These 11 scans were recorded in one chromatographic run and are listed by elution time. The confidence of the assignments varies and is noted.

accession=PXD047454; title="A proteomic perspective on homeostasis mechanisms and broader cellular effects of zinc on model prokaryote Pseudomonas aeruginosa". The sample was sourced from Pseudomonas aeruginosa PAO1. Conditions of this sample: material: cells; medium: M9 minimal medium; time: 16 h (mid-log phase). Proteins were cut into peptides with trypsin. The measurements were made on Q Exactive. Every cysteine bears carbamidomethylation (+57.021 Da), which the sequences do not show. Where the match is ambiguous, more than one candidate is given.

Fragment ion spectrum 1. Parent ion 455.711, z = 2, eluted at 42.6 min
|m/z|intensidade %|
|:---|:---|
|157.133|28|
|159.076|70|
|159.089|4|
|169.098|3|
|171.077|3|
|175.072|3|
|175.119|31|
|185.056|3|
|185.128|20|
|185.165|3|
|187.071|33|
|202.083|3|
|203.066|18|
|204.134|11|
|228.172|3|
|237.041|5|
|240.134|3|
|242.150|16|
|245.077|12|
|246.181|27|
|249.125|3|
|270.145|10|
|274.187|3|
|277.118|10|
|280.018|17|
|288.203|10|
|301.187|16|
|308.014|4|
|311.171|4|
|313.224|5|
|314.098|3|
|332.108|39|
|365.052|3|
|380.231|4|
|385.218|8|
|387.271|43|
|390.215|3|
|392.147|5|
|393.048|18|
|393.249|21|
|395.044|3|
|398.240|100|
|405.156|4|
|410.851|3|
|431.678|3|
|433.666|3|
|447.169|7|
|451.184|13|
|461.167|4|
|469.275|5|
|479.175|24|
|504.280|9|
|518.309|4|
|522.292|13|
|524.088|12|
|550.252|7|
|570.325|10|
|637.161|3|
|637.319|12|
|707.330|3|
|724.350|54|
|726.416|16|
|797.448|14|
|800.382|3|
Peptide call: GESDEFVK (firm)
Modifications: none | Explained intensity: 37% | Protein match: 2,3-bisphosphoglycerate-independent phosphoglycerate mutase (gpmI, Q9HU53) | Measured neutral mass: 909.407 Da
Fragment matches: {"a2+": 159.076, "b2+": 187.071, "y2-H2O+": 228.172, "y2+": 246.181, "int ESD-H2O": 314.098, "int ESD": 332.108, "int DEF": 392.147, "y3+": 393.249, "int SDEF": 479.175, "y4-H2O+": 504.280, "y4+": 522.292, "y5+": 637.319, "y6-NH3+": 707.330, "y6+": 724.350}

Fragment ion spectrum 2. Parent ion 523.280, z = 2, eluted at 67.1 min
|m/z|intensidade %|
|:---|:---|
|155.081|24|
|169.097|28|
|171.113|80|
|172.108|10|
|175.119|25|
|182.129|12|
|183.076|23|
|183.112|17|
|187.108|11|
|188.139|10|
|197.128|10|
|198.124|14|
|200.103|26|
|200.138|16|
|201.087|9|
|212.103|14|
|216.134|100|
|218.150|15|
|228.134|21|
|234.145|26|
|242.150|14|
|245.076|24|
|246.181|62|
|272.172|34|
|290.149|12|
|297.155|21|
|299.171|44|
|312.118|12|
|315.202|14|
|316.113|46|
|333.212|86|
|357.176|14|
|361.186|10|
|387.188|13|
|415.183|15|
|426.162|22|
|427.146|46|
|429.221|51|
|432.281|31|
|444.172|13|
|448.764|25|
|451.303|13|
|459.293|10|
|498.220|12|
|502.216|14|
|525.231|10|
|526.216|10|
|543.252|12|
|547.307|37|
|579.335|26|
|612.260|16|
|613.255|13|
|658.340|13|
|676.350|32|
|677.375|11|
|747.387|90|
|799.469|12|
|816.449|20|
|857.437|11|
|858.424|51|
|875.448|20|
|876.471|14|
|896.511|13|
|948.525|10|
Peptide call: GLQAEDVSKV (firm)
Modifications: none | Explained intensity: 44% | Protein match: Probable cold-shock protein (PA1159, Q9I4H8) | Measured neutral mass: 1044.545 Da
Fragment matches: {"b2+": 171.113, "y2+": 246.181, "b3+": 299.171, "y3-H2O+": 315.202, "int AED": 316.113, "y3+": 333.212, "int AEDV": 415.183, "y8-H2O++": 429.221, "y4+": 432.281, "int QAED": 444.172, "y5+": 547.307, "y6-H2O+": 658.340, "y6+": 676.350, "y7+": 747.387, "y8-H2O+": 857.437, "y8-NH3+": 858.424, "y8+": 875.448}

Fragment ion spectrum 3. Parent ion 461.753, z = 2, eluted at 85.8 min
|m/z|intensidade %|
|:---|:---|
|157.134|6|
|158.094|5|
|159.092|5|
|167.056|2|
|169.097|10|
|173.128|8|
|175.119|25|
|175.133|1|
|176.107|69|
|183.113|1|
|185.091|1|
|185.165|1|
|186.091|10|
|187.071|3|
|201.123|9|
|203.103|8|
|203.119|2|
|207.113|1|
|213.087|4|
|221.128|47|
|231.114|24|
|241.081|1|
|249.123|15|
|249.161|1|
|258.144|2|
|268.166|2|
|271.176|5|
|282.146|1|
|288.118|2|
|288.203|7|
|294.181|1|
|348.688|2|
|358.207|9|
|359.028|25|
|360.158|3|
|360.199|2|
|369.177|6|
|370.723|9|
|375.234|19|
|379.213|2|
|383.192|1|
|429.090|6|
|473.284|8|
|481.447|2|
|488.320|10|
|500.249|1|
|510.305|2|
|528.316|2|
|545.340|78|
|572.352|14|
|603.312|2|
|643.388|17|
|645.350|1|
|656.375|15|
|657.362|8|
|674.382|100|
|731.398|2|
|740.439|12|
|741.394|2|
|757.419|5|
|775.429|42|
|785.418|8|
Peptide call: FTEGLSIR (firm)
Modifications: none | Explained intensity: 63% | Protein match: Leucine--tRNA ligase (leuS, Q9HX33) | Measured neutral mass: 921.491 Da
Fragment matches: {"y1-NH3+": 158.094, "int LS-CO": 173.128, "y1+": 175.119, "int LS-H2O": 183.113, "int EG": 187.071, "int LS": 201.123, "a2+": 221.128, "b2-H2O+": 231.114, "b2+": 249.123, "int GLS": 258.144, "y2-NH3+": 271.176, "int TEG": 288.118, "y2+": 288.203, "y3-NH3+": 358.207, "b3-H2O+": 360.158, "y3+": 375.234, "y7-H2O++": 379.213, "y4+": 488.320, "y5-NH3+": 528.316, "y5+": 545.340, "y6-H2O+": 656.375, "y6+": 674.382, "y7-H2O+": 757.419, "y7+": 775.429}

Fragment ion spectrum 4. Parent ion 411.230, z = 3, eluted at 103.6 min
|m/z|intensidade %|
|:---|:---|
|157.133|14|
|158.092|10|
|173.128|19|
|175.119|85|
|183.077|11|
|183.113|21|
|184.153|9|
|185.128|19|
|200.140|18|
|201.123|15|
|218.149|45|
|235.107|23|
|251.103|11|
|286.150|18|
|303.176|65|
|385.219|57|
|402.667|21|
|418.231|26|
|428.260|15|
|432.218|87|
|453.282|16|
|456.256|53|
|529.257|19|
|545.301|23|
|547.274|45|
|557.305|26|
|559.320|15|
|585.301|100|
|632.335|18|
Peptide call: KNPLFSLEQR (firm)
Modifications: none | Explained intensity: 50% | Protein match: Phosphopantetheine adenylyltransferase (coaD, Q9I6D1) | Measured neutral mass: 1230.668 Da
Fragment matches: {"y1-NH3+": 158.092, "int SL-CO": 173.128, "y1+": 175.119, "int SL-H2O": 183.113, "int SL": 201.123, "int FS": 235.107, "y2-NH3+": 286.150, "y2+": 303.176, "y3+": 432.218, "b4+": 453.282, "b8-H2O++": 456.256, "y4+": 545.301, "y5+": 632.335}
Probable second peptide in the scan: RVEAEVEAEAK/3 at m/z 410.88, with y2+ 218.149, b3+ 385.219, y4+ 418.231, y5+ 547.274, b5+ 585.301

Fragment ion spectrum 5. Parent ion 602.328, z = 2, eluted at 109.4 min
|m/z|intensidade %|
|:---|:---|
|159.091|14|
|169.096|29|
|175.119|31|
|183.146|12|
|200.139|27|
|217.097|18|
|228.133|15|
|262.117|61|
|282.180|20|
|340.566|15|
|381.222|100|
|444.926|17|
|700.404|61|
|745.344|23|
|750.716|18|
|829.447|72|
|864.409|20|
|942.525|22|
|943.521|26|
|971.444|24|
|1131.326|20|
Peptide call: FNLEVQQGLR (good)
Modifications: none | Explained intensity: 42% | Protein match: Probable flavin-binding monooxygenase (PA2097, Q9I218) | Measured neutral mass: 1202.641 Da
Fragment matches: {"y1+": 175.119, "b2+": 262.117, "y6+": 700.404, "y7+": 829.447, "y8+": 942.525, "y8+ isotope": 943.521}

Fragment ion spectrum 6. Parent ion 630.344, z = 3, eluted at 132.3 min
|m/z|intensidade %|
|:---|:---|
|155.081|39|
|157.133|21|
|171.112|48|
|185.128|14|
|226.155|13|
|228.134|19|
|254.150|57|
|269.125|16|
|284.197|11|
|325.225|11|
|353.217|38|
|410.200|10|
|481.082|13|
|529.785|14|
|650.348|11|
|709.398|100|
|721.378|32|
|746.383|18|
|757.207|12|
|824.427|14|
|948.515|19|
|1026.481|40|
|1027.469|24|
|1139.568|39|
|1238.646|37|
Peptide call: GILNPGVVLSDDPQSHLK (good)
Modifications: none | Explained intensity: 71% | Protein match: D-lactate dehydrogenase (cytochrome) (PA4772, Q9HV36) | Measured neutral mass: 1888.010 Da
Fragment matches: {"int PG": 155.081, "b2+": 171.112, "int LN": 228.134, "int PGV": 254.150, "int NPG": 269.125, "b3+": 284.197, "int PGVV": 353.217, "y6+": 709.398, "y14++": 746.383, "y7+": 824.427, "y9+": 1026.481, "y10+": 1139.568, "y11+": 1238.646}

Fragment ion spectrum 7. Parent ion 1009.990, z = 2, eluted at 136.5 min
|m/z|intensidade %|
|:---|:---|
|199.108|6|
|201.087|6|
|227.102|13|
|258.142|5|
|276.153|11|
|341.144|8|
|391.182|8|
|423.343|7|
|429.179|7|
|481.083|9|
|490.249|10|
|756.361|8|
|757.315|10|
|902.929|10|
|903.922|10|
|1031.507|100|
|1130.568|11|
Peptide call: LTPENGNYVPMAEIVDEK (good)
Modifications: none | Explained intensity: 81% | Protein match: Phosphogluconate dehydratase (edd, P31961) | Measured neutral mass: 2017.965 Da
Fragment matches: {"int TP": 199.108, "int AE": 201.087, "int PE": 227.102, "y2-H2O+": 258.142, "y2+": 276.153, "int PEN": 341.144, "y3+": 391.182, "int PMAE": 429.179, "y4+": 490.249, "y16++": 902.929, "y9+": 1031.507, "y10+": 1130.568}

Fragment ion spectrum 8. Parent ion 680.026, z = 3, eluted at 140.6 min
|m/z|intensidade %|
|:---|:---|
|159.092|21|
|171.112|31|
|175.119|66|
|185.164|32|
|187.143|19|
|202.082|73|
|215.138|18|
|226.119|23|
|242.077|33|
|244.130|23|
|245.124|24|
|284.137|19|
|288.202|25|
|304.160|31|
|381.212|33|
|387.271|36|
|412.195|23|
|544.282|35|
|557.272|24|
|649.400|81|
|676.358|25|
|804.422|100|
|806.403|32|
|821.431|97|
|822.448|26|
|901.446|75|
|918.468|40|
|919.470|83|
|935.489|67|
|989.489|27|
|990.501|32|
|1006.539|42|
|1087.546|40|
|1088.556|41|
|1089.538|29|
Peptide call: DKPSFSGVTLANGDYVVIR (good)
Modifications: none | Explained intensity: 53% | Protein match: Periplasmic chaperone PpiD (ppiD, Q9I2T8) | Measured neutral mass: 2037.056 Da
Fragment matches: {"y1+": 175.119, "int TL-CO": 187.143, "int TL": 215.138, "b2-H2O+": 226.119, "b2+": 244.130, "y2+": 288.202, "y3+": 387.271, "b5-H2O+": 557.272, "y5+": 649.400, "y7-NH3+": 804.422, "b9-H2O+": 901.446, "y8-NH3+": 918.468, "b9+": 919.470, "y8+": 935.489, "y9-NH3+": 989.489, "y9+": 1006.539}

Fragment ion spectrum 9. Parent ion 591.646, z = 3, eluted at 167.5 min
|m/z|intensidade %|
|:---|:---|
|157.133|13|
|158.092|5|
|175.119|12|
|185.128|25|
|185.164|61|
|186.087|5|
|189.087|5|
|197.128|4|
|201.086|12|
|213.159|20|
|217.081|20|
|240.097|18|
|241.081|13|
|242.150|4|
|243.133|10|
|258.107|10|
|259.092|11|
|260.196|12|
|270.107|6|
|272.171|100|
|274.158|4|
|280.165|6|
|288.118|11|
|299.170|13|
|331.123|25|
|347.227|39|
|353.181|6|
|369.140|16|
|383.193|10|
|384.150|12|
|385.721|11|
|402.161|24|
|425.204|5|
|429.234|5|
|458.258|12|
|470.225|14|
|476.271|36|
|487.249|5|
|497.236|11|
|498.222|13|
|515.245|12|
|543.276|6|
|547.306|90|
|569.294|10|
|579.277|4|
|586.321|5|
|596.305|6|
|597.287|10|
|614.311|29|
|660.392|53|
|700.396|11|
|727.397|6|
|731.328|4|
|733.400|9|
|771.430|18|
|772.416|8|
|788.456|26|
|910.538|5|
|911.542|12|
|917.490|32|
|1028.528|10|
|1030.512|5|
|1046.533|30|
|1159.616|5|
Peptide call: LVSENALEEQLAESLK (firm)
Modifications: none | Explained intensity: 72% | Protein match: Translation initiation factor IF-2 (infB, Q9HV55) | Measured neutral mass: 1771.916 Da
Fragment matches: {"int AL-CO": 157.133, "int NA-CO": 158.092, "int AL": 185.128, "a2+": 185.164, "int NA": 186.087, "int SE-CO": 189.087, "int AE": 201.086, "b2+": 213.159, "int SE": 217.081, "int EQ-H2O": 240.097, "int EE-H2O": 241.081, "int QL": 242.150, "int LE": 243.133, "int EQ": 258.107, "int EE": 259.092, "y2+": 260.196, "int AES-H2O": 270.107, "y5++": 274.158, "int AES": 288.118, "int NAL": 299.170, "int SEN": 331.123, "y3+": 347.227, "y7-H2O++": 385.721, "int SENA": 402.161, "b4+": 429.234, "y4-H2O+": 458.258, "y4+": 476.271, "b5+": 543.276, "y5+": 547.306, "a6+": 586.321, "b6-H2O+": 596.305, "b6-NH3+": 597.287, "b6+": 614.311, "y6+": 660.392, "b7+": 727.397, "y7-NH3+": 771.430, "y7+": 788.456, "y8+": 917.490, "y9-H2O+": 1028.528, "y9+": 1046.533, "y10+": 1159.616}

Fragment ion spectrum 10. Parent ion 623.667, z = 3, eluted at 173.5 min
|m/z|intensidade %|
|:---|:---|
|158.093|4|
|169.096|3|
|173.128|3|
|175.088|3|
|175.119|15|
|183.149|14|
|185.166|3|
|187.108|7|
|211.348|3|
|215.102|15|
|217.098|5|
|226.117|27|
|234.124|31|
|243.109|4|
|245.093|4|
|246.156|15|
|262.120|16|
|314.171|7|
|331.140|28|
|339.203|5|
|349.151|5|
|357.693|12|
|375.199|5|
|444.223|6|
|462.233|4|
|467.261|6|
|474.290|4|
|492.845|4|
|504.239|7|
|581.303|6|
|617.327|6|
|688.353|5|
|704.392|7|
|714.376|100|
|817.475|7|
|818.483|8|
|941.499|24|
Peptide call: NFSLPQLQNLPIEEAR (firm)
Modifications: none | Explained intensity: 79% | Protein match: Haem-oxygenase-associated N-terminal helices domain-containing protein (PA3518, Q9HY91) | Measured neutral mass: 1867.979 Da
Fragment matches: {"y1-NH3+": 158.093, "y1+": 175.119, "int PQ": 226.117, "a2+": 234.124, "int QN": 243.109, "b2-NH3+": 245.093, "y2+": 246.156, "b2+": 262.120, "b3-H2O+": 331.140, "int LPQ": 339.203, "b3+": 349.151, "y6++": 357.693, "y3+": 375.199, "b4-H2O+": 444.223, "b4+": 462.233, "int PQLQ": 467.261, "y4+": 504.239, "int PQLQN": 581.303, "y5+": 617.327, "y12++": 704.392, "y6+": 714.376, "y8+": 941.499}

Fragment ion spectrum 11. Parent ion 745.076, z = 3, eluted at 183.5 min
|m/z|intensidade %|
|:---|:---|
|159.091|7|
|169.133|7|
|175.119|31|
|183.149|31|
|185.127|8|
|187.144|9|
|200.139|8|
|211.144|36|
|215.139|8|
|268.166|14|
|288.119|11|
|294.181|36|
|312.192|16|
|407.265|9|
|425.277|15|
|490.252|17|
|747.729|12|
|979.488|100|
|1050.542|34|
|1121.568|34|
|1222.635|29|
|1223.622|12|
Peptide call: STPLTLIATITAAPGHAEALER (tentative)
Measured neutral mass: 2232.206 Da
Fragment matches: {"y1+": 175.119, "int PL-CO": 183.149, "int IA": 185.127, "int LT-CO": 187.144, "int PL": 211.144, "int LT": 215.139, "int TPL-H2O": 294.181, "int TPL": 312.192, "int PLTL": 425.277, "y9++": 490.252, "y9+": 979.488, "y10+": 1050.542, "y11+": 1121.568, "y12+": 1222.635}